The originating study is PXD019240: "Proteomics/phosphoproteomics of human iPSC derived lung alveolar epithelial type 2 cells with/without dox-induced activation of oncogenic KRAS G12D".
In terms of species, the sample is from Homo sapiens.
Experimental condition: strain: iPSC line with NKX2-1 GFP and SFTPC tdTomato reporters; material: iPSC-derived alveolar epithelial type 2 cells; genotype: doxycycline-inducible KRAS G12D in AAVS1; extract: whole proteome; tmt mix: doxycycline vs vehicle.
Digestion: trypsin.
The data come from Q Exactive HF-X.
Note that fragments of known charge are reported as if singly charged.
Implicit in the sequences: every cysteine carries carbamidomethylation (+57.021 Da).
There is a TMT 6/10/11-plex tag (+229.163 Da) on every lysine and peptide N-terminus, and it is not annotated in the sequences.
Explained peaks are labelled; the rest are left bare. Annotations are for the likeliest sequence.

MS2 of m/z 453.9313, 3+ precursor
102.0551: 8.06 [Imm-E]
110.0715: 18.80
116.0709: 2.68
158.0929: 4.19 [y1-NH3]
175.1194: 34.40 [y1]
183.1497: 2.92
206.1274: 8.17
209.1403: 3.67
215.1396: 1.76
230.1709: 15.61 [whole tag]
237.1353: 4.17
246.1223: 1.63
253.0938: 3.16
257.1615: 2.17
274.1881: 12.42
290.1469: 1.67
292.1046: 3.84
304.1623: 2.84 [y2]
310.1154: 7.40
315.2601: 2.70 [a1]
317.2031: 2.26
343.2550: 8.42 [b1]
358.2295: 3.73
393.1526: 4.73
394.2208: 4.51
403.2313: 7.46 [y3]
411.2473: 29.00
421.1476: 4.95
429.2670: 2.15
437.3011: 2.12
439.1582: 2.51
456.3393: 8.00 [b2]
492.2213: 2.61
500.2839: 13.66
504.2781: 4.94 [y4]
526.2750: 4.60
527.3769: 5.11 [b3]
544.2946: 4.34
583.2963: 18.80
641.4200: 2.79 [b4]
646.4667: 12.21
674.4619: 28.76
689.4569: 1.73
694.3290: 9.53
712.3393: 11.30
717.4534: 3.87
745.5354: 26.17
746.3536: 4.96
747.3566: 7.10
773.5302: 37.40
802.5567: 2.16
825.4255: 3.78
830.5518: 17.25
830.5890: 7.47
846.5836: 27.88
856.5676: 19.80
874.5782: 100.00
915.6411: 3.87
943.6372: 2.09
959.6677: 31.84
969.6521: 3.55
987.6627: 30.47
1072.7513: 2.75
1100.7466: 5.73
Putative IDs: {"LIANNTTVER": "90%"}
Monoisotopic mass: 1358.7721 Da; Intensity explained: 15%; Taxon: Homo sapiens; Observed mass: 1358.772 Da